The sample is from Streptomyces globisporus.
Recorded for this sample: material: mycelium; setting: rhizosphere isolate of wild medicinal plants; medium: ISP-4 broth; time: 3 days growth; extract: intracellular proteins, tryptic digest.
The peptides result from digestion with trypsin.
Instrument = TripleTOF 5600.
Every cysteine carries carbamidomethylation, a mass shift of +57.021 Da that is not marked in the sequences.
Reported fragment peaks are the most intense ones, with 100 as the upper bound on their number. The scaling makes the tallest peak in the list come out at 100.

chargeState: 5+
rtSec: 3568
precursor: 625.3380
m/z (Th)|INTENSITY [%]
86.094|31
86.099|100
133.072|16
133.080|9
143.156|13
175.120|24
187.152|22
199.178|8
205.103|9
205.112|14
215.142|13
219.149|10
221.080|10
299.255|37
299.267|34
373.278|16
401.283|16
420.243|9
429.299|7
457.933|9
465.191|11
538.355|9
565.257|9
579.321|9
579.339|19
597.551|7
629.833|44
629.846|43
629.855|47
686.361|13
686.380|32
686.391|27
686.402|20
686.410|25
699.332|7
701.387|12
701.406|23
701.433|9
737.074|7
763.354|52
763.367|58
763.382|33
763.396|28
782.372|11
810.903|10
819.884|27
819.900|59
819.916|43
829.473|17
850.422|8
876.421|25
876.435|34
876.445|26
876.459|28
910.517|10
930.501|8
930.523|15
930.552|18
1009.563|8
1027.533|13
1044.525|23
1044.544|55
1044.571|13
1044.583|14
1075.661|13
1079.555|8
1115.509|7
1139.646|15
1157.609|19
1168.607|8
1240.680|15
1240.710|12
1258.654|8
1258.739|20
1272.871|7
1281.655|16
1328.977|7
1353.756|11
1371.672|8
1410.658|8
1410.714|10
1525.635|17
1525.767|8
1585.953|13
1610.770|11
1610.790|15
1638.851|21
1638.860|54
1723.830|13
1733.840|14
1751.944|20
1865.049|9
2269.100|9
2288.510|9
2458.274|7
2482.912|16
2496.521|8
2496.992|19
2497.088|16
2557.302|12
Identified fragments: 86.094 immonium L/I, 175.120 y1, 205.103 a2, 401.283 y3, 420.243 y10+++, 457.933 y11+++, 538.355 y4, 579.321 y9++, 629.846 y10++, 686.391 y11++, 701.406 y5, 763.367 b13++, 782.372 b7, 810.903 b14-H2O++, 819.900 b14++, 829.473 y6, 876.445 b15++, 930.523 y7, 1027.533 y8-NH3, 1044.571 y8, 1139.646 y9-H2O, 1240.680 y10-H2O, 1281.655 b11, 1353.756 y11-H2O, 1410.714 b12
Peptide: TMEHLGLKEEIEDILITLNTQYHLIR
Confidence: near certain
Modifications: none | Molecular formula: C139H228N36O43S | Calculated monoisotopic mass: 3121.6482 Da | Explained intensity: 26% | Bond coverage: 15 of 25 | Observed mass: 3121.654 Da | Order not shown by the fragments: T1-L7, K8-I11